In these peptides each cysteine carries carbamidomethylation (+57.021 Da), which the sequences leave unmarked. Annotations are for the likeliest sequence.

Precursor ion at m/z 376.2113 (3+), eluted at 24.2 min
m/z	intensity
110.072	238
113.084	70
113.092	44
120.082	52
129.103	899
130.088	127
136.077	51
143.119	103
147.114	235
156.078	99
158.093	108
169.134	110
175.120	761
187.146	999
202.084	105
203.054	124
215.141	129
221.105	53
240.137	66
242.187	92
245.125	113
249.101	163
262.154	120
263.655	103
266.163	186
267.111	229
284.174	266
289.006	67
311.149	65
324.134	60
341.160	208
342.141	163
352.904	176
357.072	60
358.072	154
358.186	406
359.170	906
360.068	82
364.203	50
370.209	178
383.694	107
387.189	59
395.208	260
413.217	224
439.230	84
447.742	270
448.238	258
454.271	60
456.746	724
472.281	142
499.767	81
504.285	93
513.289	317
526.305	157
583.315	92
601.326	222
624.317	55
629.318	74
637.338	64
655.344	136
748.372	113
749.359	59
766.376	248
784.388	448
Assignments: 147.114 y1 +K; 284.174 y2 +H; 413.217 y3 +E; 526.305 y4 +I; 263.655 y4^2; 655.344 y5 +E; 784.388 y6 +E; 456.746 y7^2 +K; 513.289 y8^2 +L; 215.141 b2 +TL; 472.281 b4 +KE; 601.326 b5 +E; 129.103 y1-H2O; 130.088 y1-NH3; 266.163 y2-H2O; 395.208 y3-H2O; 637.338 y5-H2O; 766.376 y6-H2O; 383.694 y6-H2O^2; 447.742 y7-H2O^2; 448.238 y7-NH3^2; 504.285 y8-H2O^2; 454.271 b4-H2O; 583.315 b5-H2O; 187.146 a2; 370.209 precursor-H2O^3; 242.187 internal LK; 249.101 internal EH-H2O; 267.111 internal EH; 387.189 internal KEE; 110.072 immonium H
Matches:
1. TLKEEIEHK - 99%
Mods: none
Molecular formula: C49H83N13O17
Monoisotopic mass: 1125.6030 Da
Mass error: +8.0 ppm
Share of listed intensity explained: 61%
Bonds covered: 8 of 8
Stretches of unproven order: none

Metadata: The sample under study is from Homo sapiens. Fragmentation by HCD.